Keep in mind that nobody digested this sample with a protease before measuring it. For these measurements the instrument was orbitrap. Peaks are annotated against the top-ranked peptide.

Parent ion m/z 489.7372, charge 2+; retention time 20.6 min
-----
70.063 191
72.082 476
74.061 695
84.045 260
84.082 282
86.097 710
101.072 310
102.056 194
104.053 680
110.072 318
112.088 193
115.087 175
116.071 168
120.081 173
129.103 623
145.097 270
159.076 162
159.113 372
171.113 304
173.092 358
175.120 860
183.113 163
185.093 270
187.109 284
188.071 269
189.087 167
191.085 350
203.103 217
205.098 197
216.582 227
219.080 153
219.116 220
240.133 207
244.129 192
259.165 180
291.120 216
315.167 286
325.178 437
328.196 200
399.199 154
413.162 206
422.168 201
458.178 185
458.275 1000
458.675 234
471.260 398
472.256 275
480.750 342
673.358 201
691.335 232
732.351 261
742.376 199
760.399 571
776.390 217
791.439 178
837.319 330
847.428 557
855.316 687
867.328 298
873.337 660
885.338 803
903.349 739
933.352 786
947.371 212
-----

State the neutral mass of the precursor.
977.460 Da = 2 × (m/z − 1.00728).

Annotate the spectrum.
175.120 (y1 +R) | 458.275 (y4 +PVS) | 673.358 (y6 +SQ) | 760.399 (y7 +S) | 847.428 (y8 +S) | 219.080 (b2 +MS) | 742.376 (y7-H2O) | 191.085 (a2) | 72.082 (imm. V) | 84.045 (imm. Q-NH3) | 101.072 (imm. Q) | 104.053 (imm. M) | 112.088 (imm. R-NH3)

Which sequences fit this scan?
MSSSQPVSR, 99%